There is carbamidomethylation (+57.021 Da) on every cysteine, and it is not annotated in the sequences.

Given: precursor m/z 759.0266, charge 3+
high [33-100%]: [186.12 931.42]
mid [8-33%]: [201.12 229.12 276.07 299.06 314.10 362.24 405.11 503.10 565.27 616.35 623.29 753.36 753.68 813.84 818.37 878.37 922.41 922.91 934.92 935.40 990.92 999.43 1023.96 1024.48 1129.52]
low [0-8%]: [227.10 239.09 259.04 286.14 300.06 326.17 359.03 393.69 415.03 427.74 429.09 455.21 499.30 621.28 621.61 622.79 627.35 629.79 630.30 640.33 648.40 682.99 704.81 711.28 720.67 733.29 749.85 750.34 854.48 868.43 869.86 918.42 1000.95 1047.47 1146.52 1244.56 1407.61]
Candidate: DIGKPEVEYDCDNLQHSKK (confidence 0.99)
Elemental formula: C96H151N27O35S
Theoretical neutral mass: 2274.0587 Da
Precursor mass error: -0.3 ppm
Source protein: E3 ubiquitin-protein ligase TRIM33 (TRIM33, Q9UPN9)
Protein positions: 933-951
Measured neutral mass: 2274.058 Da
Stretches of unproven order: D1-I2, P5-E6, V7-E8, C11-D12, N13-L14
Interpreted peaks:
ion	m/z
internal GK	186.12
a2+	201.12
internal PE	227.10
b2+	229.12
internal DC	276.07
b3+	286.14
internal PEV	326.17
y3+	362.24
y7++	427.74
internal PEVE	455.21
y4+	499.30
y9++	565.27
y10++	622.79
b6-NH3+	623.29
y5+	627.35
b6+	640.33
y17+++	682.99
b12++	711.28
internal PEVEYD	733.29
prec-NH3+++	753.36
y13++	818.37
y7+	854.48
b8+	868.43
y15-H2O++	922.41
y15-NH3++	922.91
y15++	931.42
b17++	1000.95
y17++	1023.96
y9+	1129.52
b10+	1146.52
y10+	1244.56
y11+	1407.61

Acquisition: Sample origin: Homo sapiens. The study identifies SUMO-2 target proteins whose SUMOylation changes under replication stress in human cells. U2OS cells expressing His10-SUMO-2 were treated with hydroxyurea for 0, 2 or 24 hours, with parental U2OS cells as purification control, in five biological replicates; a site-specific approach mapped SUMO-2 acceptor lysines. Experimental condition: strain: U2OS; treatment: hydroxyurea; time: 24 h; extract: His10-SUMO-2 conjugate purification (denaturing). Cleaved with trypsin. Method used for fragmentation: HCD.